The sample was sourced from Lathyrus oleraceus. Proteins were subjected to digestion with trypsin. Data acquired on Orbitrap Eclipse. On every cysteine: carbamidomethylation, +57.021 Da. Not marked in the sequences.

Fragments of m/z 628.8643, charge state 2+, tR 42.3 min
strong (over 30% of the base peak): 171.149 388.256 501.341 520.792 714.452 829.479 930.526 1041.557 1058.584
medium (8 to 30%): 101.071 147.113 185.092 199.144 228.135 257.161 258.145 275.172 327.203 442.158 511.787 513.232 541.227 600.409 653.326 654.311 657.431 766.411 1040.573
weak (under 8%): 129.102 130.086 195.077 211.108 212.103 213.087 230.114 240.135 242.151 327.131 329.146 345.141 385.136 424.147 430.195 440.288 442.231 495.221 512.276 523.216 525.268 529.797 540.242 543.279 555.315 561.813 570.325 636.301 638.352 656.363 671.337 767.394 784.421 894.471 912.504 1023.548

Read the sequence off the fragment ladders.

The precursor is at m/z 628.8643, its charge is 2+, and its neutral mass is 1255.714 Da.

Reading the y ions from the C-terminus, with water plus a proton (19.018) as the start:
y1 147.113: +128.095 = K
y2 275.172: +128.059 = Q
y3 388.256: +113.084 = L/I
y4 501.341: +113.085 = L/I
y5 600.409: +99.068 = V
y6 657.431: +57.022 = G
y7 714.452: +57.021 = G
y8 829.479: +115.027 = D
y9 930.526: +101.047 = T
y10 1058.584: +128.058 = Q
What is left from the last y ion to MH+: 198.14 = tentatively V + V

Beginning at a proton (1.007), read the b ions from the N-terminus:
b2 199.144: +198.137 = tentatively V + V
b3 327.203: +128.059 = Q
b5 543.279: +216.076 = a gap that could be D + T, or E + S

So far the sequence reads [198.137]QTDGGVLLQK, with masses in place of the unread parts. Read L as L or I.

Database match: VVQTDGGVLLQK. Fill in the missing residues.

198.137: VV, 198.137 by calculation
The peptide's calculated mass is 1255.714 Da.

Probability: 99%
Labelled peaks:
101.071 immonium Q
129.102 y1-H2O
130.086 y1-NH3
147.113 y1
171.149 a2
199.144 b2
212.103 internal QT-H2O
228.135 internal VQ
230.114 internal QT
242.151 internal LQ
257.161 y2-H2O
258.145 y2-NH3
275.172 y2
327.131 internal QTD-H2O
327.203 b3
329.146 internal DGGV
345.141 internal QTD
388.256 y3
501.341 y4
520.792 y10-H2O++
525.268 b5-H2O
529.797 y10++
543.279 b5
570.325 y11-H2O++
600.409 y5
657.431 y6
714.452 y7
829.479 y8
930.526 y9
1040.573 y10-H2O
1041.557 y10-NH3
1058.584 y10